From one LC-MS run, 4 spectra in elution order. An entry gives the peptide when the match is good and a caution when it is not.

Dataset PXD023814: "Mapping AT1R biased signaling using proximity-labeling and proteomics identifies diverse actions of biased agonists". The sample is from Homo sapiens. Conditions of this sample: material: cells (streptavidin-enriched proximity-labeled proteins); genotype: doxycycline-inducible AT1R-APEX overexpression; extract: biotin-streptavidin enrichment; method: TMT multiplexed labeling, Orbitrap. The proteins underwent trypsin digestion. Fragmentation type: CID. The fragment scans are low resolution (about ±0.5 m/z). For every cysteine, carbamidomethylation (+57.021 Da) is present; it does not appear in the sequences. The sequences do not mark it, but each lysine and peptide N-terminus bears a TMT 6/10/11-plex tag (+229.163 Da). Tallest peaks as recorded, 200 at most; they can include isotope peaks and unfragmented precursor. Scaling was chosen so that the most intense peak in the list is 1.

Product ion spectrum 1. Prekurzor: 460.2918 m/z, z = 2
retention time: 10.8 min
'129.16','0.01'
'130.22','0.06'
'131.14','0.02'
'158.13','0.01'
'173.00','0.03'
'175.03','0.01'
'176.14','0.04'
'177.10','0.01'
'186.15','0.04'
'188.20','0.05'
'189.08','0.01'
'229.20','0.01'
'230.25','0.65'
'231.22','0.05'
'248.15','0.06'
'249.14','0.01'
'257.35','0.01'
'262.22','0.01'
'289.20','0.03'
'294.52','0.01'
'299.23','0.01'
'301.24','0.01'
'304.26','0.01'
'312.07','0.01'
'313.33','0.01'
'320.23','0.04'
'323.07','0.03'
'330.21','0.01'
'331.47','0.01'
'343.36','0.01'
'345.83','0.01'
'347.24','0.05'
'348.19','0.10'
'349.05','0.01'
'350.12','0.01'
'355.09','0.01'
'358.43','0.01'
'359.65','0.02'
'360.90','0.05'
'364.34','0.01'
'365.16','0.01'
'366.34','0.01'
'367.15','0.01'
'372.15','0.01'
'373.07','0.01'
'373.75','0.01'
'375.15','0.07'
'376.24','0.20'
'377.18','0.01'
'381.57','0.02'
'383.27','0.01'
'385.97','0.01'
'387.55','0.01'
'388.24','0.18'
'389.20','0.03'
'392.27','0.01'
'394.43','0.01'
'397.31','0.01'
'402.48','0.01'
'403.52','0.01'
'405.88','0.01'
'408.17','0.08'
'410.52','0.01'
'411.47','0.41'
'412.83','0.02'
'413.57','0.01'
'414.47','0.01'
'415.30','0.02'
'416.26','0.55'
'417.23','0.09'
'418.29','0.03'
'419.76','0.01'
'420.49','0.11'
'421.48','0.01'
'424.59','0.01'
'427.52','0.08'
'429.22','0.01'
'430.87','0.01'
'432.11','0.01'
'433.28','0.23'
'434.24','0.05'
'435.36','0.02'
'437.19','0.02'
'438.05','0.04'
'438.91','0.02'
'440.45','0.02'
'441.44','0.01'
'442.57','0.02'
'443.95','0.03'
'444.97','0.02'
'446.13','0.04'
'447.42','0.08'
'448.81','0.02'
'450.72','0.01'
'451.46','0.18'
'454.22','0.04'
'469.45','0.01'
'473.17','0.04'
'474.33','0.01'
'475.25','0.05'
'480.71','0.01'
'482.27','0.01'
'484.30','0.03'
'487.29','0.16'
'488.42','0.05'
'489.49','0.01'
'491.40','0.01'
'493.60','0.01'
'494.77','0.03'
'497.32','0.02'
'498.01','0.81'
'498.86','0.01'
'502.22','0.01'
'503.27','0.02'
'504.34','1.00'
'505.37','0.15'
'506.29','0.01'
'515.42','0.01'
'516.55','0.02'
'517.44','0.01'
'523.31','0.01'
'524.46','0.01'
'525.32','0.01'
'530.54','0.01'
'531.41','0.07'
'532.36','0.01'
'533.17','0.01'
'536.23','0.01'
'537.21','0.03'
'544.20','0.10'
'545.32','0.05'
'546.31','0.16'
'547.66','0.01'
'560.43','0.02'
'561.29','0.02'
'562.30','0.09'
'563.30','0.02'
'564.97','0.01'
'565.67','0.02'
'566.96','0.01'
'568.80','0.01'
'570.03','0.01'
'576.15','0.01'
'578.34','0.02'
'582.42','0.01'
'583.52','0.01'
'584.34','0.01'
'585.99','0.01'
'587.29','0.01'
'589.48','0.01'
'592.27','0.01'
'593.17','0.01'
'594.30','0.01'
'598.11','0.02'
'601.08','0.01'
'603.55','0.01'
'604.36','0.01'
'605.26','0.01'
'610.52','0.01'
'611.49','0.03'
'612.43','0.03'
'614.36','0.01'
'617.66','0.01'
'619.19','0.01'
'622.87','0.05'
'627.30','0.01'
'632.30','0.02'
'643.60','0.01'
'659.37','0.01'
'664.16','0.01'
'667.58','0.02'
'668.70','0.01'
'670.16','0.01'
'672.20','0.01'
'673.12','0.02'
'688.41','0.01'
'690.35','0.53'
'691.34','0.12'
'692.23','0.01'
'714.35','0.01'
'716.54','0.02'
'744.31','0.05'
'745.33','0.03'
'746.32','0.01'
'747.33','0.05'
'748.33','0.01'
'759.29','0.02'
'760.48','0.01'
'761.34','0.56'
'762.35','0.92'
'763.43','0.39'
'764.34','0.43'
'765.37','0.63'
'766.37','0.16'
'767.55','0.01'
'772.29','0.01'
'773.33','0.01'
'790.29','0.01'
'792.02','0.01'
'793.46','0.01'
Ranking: unknown

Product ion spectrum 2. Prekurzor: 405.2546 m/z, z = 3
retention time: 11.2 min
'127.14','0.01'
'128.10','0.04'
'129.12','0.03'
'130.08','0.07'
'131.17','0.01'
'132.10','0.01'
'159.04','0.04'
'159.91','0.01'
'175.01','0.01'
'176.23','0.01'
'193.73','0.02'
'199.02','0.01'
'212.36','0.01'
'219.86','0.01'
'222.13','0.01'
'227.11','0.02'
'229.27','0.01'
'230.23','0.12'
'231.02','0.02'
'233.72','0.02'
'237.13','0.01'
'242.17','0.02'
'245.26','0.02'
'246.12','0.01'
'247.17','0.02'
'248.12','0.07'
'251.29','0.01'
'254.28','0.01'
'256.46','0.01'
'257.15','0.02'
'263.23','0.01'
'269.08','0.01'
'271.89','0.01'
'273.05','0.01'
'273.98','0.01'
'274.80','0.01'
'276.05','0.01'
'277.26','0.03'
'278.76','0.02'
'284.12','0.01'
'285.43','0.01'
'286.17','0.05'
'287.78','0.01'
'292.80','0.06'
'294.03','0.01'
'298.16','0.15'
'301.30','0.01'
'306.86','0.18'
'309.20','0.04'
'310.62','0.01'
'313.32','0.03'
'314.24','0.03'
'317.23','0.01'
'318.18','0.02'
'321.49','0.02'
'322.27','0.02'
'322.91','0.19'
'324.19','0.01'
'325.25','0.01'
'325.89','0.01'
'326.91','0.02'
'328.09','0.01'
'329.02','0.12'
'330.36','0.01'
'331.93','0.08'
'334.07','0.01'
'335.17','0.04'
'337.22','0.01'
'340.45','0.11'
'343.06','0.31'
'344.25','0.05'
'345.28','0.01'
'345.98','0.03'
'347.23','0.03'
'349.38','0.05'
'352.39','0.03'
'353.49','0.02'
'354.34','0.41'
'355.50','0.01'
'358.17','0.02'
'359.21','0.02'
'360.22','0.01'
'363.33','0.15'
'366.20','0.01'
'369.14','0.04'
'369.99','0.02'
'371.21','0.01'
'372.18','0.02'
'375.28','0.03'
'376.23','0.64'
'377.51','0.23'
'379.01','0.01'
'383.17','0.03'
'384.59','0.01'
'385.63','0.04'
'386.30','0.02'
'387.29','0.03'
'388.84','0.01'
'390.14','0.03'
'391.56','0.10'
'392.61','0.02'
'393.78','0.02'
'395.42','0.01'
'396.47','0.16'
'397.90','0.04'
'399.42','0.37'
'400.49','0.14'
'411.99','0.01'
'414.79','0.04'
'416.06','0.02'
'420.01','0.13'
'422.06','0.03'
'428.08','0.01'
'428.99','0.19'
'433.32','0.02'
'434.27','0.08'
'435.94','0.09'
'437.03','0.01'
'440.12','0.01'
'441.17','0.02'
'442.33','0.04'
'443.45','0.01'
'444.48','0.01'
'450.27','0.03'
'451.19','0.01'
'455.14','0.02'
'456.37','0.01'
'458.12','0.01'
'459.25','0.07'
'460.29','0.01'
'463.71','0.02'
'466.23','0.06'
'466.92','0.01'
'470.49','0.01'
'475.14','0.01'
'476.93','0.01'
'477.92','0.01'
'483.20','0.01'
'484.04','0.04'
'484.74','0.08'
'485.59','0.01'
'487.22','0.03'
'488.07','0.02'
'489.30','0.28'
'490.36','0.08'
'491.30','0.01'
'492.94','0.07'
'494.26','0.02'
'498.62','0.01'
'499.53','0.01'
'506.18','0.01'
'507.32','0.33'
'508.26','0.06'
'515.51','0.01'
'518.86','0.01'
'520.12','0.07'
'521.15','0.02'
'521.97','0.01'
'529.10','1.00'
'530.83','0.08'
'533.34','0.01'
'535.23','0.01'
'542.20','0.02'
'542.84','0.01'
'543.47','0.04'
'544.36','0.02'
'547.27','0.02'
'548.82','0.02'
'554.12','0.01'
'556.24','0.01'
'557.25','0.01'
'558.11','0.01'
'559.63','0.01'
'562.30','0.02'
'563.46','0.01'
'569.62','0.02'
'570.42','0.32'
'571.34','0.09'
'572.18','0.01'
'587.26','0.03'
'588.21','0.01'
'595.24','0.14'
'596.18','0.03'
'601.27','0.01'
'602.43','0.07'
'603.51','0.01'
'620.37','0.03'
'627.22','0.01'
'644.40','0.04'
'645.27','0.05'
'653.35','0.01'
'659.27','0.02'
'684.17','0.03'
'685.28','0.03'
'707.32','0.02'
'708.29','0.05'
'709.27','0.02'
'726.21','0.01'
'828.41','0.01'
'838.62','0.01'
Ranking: not identified

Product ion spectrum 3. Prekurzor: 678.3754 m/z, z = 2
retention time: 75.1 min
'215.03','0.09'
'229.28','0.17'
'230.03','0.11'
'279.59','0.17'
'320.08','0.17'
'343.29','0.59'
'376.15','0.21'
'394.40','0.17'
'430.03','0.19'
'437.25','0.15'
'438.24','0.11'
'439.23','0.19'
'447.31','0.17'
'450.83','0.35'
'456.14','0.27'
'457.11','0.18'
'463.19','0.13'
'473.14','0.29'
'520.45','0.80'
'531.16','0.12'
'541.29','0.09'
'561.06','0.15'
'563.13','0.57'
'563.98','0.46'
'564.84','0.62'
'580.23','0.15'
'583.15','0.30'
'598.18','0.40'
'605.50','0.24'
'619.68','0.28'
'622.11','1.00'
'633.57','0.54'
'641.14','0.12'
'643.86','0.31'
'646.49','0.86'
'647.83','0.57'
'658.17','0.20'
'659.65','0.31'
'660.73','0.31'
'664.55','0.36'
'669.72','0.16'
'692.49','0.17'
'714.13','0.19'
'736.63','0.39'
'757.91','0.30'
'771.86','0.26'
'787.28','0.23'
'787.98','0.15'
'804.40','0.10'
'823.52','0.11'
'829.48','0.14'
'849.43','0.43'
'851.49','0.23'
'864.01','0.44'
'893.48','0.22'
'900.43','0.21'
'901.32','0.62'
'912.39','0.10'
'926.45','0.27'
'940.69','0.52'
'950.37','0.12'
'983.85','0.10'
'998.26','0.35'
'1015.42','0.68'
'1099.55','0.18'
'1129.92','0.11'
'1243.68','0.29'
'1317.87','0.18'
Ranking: none found

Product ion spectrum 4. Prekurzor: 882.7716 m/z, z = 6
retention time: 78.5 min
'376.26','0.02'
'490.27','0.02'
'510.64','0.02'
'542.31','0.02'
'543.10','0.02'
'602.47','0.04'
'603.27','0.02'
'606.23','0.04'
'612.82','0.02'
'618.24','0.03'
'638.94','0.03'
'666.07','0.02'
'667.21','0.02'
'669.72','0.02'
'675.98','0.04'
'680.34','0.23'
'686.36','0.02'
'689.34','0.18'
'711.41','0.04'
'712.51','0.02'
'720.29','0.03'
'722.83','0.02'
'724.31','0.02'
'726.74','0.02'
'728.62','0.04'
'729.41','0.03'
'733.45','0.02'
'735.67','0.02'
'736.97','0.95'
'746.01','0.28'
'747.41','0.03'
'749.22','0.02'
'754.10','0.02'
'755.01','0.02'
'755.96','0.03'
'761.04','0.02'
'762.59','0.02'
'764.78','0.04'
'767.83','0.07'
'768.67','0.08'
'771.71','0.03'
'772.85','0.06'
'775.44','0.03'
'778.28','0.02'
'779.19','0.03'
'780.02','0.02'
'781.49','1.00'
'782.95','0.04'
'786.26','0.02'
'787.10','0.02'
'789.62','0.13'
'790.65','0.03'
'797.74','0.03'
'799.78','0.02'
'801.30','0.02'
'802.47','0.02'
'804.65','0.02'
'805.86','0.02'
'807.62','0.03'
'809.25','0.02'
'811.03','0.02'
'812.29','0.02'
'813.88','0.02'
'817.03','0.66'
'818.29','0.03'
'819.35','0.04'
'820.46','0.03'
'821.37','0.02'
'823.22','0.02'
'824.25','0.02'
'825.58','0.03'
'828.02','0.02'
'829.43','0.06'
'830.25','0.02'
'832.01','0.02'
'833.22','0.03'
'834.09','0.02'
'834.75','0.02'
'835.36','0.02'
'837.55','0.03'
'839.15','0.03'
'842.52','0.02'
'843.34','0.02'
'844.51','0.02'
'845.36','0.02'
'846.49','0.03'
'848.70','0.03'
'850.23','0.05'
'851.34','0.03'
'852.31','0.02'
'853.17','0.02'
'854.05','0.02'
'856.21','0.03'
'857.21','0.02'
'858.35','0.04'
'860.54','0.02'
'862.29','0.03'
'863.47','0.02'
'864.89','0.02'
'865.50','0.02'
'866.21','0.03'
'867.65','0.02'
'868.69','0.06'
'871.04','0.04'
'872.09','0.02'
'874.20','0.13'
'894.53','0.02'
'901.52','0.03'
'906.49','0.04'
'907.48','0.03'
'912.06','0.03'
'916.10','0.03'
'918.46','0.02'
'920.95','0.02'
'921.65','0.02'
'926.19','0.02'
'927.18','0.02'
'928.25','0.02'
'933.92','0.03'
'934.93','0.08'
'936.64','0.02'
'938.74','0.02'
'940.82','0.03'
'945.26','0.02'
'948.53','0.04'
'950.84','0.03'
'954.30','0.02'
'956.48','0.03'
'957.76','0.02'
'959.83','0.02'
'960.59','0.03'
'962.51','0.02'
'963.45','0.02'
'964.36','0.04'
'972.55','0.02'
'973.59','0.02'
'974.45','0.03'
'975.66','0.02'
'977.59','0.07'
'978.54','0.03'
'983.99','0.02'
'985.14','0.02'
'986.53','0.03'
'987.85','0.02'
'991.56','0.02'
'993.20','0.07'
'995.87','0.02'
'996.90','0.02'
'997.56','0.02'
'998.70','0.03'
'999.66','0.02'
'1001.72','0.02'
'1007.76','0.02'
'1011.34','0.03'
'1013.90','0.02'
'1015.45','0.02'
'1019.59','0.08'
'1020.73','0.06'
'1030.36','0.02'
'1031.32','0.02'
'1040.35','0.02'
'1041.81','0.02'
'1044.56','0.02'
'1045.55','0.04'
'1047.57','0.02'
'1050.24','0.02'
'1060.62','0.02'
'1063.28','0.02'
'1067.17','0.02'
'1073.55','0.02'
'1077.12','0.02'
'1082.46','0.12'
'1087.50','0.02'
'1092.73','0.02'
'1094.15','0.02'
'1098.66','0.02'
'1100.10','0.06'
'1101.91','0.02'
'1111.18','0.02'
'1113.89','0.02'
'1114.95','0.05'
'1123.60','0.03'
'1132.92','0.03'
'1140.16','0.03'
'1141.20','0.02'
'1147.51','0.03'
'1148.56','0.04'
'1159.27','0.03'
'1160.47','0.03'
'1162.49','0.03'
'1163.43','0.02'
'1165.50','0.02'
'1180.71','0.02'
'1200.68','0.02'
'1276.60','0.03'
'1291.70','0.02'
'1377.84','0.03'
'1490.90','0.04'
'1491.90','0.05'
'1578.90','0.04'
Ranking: no confident match